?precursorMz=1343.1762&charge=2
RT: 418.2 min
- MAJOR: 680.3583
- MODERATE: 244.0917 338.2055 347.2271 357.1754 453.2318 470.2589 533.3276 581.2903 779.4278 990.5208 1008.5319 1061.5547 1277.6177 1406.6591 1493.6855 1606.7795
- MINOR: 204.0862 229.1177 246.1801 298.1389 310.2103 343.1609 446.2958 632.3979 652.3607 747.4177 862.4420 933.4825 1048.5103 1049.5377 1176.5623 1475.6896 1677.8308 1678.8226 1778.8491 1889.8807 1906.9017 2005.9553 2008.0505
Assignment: [-17.0265]-QLIDQVVQTALSETQDADDVSVTVK
Confidence: 0.99
Mods: cyclisation to pyroglutamate on the N-terminus; Formula: C114H189N29O45; Calculated monoisotopic mass: 2684.3392 Da; Intensity explained: 95%; Protein: Clathrin heavy chain (TRIADDRAFT_51044, B3SAN9); Position in protein: 971-995; Neutral mass: 2684.338 Da; Order not shown by the fragments: Q1-I3, V24-K25
Assigned peaks: [(229.1177, "internal-ID"), (244.0917, "internal-DQ"), (246.1801, "y2"), (310.2103, "a3"), (338.2055, "b3"), (343.1609, "internal-DQV"), (347.2271, "y3"), (357.1754, "internal-IDQ"), (446.2958, "y4"), (453.2318, "b4"), (470.2589, "internal-LIDQ"), (533.3276, "y5"), (581.2903, "b5"), (632.3979, "y6"), (652.3607, "a6"), (680.3583, "b6"), (747.4177, "y7"), (779.4278, "b7"), (862.4420, "y8"), (933.4825, "y9"), (990.5208, "b9-H2O"), (1008.5319, "b9"), (1048.5103, "y10"), (1061.5547, "b10-H2O"), (1176.5623, "y11"), (1277.6177, "y12"), (1406.6591, "y13"), (1475.6896, "y14-H2O"), (1493.6855, "y14"), (1606.7795, "y15"), (1778.8491, "y17"), (1889.8807, "y18-NH3"), (1906.9017, "y18")]

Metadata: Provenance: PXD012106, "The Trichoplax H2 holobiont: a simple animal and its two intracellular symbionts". Source species: Trichoplax sp. H2. Sample details: material: whole animals. The protein sample was treated with trypsin for digestion. Setup: Q Exactive, HCD.